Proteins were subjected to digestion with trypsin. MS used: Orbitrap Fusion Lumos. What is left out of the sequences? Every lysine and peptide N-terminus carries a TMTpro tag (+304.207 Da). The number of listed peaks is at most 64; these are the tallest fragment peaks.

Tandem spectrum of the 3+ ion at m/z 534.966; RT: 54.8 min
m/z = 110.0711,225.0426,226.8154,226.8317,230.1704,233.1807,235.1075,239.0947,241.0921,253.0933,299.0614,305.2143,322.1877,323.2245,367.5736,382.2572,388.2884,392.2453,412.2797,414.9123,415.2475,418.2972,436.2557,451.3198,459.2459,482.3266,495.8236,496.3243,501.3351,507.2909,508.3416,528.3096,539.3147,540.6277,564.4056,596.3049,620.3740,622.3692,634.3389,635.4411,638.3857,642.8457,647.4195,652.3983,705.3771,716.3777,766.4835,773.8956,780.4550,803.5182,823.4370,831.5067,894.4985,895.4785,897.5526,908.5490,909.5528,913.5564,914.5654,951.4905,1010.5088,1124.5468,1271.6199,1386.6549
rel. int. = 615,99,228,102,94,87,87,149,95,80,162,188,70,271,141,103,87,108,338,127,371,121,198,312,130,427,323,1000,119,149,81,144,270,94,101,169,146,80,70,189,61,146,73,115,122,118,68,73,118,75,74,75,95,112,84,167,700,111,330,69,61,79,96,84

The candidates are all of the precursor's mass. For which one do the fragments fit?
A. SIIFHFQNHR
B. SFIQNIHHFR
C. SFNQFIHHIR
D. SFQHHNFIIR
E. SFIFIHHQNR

Answer B: SFIQNIHHFR.

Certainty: 99%
Fragment ions:
  110.0711 imm(H)
  539.3147 b2
  305.2143 intact tag
  596.3049 y4
  459.2459 y3
  780.4550 b4
  652.3983 b3
  392.2453 b1
  894.4985 b5
  823.4370 y6
  322.1877 y2
  951.4905 y7